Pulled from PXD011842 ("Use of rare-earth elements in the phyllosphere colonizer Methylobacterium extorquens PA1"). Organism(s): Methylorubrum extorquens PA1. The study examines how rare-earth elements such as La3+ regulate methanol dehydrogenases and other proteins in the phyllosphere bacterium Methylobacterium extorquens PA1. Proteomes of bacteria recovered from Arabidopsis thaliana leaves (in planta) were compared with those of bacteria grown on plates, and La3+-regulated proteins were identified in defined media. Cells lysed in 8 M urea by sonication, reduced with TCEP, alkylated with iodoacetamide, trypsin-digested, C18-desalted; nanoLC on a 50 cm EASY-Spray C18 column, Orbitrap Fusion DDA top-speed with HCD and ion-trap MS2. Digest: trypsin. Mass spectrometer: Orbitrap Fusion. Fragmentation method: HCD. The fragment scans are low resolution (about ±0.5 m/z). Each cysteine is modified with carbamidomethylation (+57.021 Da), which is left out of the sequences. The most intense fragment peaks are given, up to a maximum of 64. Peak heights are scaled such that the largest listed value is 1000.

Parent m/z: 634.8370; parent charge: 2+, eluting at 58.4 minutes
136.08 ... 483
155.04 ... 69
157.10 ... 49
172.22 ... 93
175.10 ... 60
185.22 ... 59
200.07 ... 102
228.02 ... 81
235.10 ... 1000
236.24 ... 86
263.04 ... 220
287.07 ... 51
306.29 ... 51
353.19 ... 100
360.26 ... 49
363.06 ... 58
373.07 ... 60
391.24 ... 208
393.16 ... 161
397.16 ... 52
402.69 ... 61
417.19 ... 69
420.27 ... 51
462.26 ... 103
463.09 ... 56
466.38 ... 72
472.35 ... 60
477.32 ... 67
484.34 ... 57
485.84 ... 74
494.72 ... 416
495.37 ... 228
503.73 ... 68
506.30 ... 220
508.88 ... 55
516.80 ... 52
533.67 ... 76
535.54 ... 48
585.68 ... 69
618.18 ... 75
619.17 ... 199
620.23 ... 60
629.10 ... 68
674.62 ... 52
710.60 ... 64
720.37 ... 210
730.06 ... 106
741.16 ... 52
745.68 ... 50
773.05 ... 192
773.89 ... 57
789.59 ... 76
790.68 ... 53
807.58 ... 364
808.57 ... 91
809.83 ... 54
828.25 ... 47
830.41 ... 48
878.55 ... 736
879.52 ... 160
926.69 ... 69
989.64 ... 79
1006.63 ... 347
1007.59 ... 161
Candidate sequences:
1. YVQASTILSMR (confidence 0.99)
Chemical formula: C55H93N15O17S; Monoisotopic mass: 1267.6595 Da; Precursor mass error: -0.0 ppm; Matched intensity: 54%; Bond coverage: 9 of 10; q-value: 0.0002
Peak labels:
* 157.10 = y1-18
* 175.10 = y1
* 235.10 = a2
* 263.04 = b2
* 306.29 = y2
* 373.07 = b3-18
* 391.24 = b3
* 393.16 = y3
* 462.26 = b4
* 506.30 = y4
* 619.17 = y5
* 620.23 = y5 isotope
* 720.37 = y6
* 789.59 = y7-18
* 807.58 = y7
* 808.57 = y7 isotope
* 878.55 = y8
* 879.52 = y8 isotope
* 1006.63 = y9
* 1007.59 = y9 isotope